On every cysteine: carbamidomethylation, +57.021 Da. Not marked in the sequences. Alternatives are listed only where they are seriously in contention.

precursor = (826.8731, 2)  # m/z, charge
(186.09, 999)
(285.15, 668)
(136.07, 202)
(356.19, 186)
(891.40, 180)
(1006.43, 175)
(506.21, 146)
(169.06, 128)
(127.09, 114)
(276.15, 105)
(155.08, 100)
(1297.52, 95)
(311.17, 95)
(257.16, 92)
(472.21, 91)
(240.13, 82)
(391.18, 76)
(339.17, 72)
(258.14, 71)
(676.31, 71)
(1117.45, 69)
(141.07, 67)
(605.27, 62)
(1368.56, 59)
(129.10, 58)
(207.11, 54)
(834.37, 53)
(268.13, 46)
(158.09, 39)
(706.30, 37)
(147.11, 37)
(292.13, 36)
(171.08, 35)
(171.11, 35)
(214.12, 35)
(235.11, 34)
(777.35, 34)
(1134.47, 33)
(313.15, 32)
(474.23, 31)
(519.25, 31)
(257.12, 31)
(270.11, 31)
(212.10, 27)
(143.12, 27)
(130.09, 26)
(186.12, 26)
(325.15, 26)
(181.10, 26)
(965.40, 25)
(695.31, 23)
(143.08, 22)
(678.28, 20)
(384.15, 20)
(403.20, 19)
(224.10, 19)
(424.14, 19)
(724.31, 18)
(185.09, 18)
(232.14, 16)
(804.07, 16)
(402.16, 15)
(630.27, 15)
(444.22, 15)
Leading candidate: ANVAYQDGGTAVDDEK (firm)
Formula: C68H105N19O29; Theoretical neutral mass: 1651.7326 Da; Share of listed intensity explained: 75%
Identified fragments: 129.10 y1-H2O; 130.09 y1-NH3; 136.07 imm(Y); 143.12 internal-VA-CO; 147.11 y1; 158.09 a2; 169.06 b2-NH3; 171.11 internal-VA; 186.09 b2; 186.12 internal-NV-CO; 207.11 internal-AY-CO; 214.12 internal-NV; 235.11 internal-AY; 257.16 a3; 258.14 y2-H2O; 268.13 b3-NH3; 276.15 y2; 285.15 b3; 292.13 internal-YQ; 339.17 b4-NH3; 356.19 b4; 391.18 y3; 506.21 y4; 519.25 b5; 605.27 y5; 676.31 y6; 777.35 y7; 834.37 y8; 891.40 y9; 1006.43 y10; 1117.45 y11-NH3

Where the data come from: Proteins were proteolysed with trypsin. Run on Q Exactive. Peaks come from MaxQuant's processed lists, in which most multiply charged fragments are given as 1+.